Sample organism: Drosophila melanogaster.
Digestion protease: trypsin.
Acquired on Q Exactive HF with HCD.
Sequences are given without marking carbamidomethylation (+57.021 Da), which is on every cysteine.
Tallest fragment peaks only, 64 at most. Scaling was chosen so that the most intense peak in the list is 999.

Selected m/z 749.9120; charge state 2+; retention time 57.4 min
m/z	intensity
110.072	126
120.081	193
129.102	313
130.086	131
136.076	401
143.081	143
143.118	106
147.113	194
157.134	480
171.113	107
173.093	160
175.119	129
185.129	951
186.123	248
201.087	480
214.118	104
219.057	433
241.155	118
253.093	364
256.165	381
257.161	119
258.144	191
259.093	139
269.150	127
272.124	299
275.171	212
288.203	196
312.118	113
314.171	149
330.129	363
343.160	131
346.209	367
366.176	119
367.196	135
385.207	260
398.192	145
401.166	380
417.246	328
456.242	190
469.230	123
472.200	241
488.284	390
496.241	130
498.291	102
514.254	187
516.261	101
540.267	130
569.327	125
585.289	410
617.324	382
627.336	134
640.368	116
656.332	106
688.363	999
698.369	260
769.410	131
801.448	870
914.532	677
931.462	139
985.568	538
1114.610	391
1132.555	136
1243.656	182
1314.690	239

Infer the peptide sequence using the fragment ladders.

Since the precursor at m/z 749.9120 has charge 2+, its neutral mass is 1497.809 Da.

We read the y series from the C-terminus, starting from water plus a proton (19.018):
y1 147.113: +128.095 = K
y2 275.171: +128.058 = Q
y3 346.209: +71.038 = A
y4 417.246: +71.037 = A
y5 488.284: +71.038 = A
y6 617.324: +129.040 = E
y7 688.363: +71.039 = A
y8 801.448: +113.085 = L/I
y9 914.532: +113.084 = L/I
y10 985.568: +71.036 = A
y11 1114.610: +129.042 = E
y12 1243.656: +129.046 = E
y13 1314.690: +71.034 = A
Gap between the last y ion and the whole peptide (MH+): 184.13 = possibly A + L/I

The b series is read from the N-terminus and starts from a proton (1.007):
b2 185.129: +184.122 = possibly A + L/I
b3 256.165: +71.036 = A
b4 385.207: +129.042 = E
b5 514.254: +129.047 = E
b6 585.289: +71.035 = A
b7 698.369: +113.080 = L/I

Putting the steps together: [184.122 Da]AEEALLAEAAAQK. This is not a full sequence. L = Leu or Ile.

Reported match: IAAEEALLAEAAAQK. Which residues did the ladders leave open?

184.122 = IA (calculated 184.121)
Its calculated mass is 1497.804 Da, and the precursor gives 1497.809.

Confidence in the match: confident
Identified fragments: 147.113: y1; 275.171: y2; 346.209: y3; 417.246: y4; 488.284: y5; 617.324: y6; 688.363: y7; 801.448: y8; 914.532: y9; 985.568: y10; 1114.610: y11; 1243.656: y12; 1314.690: y13; 185.129: b2; 256.165: b3; 385.207: b4; 514.254: b5; 585.289: b6; 698.369: b7; 129.102: y1-H2O; 130.086: y1-NH3; 257.161: y2-H2O; 258.144: y2-NH3; 367.196: b4-H2O; 496.241: b5-H2O; 157.134: a2; 143.081: AA internal; 173.093: AE-CO internal; 201.087: AE internal; 214.118: AAA internal; 259.093: EE internal; 272.124: AAE internal; 312.118: AEE-H2O internal; 314.171: EAL internal; 330.129: AEE internal; 343.160: AEAA internal; 401.166: AAEE internal